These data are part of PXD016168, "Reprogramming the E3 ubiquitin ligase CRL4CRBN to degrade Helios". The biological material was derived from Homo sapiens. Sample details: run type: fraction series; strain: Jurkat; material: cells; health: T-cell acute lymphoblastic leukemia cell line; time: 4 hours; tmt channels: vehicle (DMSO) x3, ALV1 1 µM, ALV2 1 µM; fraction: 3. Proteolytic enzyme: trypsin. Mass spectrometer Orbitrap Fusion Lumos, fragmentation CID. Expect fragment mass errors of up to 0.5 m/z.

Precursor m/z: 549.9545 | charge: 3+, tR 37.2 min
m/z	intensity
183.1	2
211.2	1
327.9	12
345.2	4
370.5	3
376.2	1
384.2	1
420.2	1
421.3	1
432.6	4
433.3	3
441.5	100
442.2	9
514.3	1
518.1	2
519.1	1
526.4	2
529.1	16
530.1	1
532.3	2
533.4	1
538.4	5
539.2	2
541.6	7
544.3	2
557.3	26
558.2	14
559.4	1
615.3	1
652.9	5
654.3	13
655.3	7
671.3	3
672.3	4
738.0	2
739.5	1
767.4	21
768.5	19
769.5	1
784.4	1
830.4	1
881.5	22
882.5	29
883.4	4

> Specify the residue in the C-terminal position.
R = arginine.

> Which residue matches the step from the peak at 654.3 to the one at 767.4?
Difference 113.1, in line with leucine or isoleucine (L/I) (residue mass 113.1).

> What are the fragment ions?
b4^2 at 327.9 | b1 at 345.2 | y7^2 at 441.5 | b2 at 442.2 | y4 or b3 at 557.3 | b4 at 654.3 | b4 isotope at 655.3 | y5 at 671.3 | b10^2 at 672.3 | b5 at 767.4 | y6 at 784.4 | y7 at 881.5

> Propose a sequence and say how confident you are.
1) [TMT6plex]-DPDPIPLNHNMR (very strong, 99%)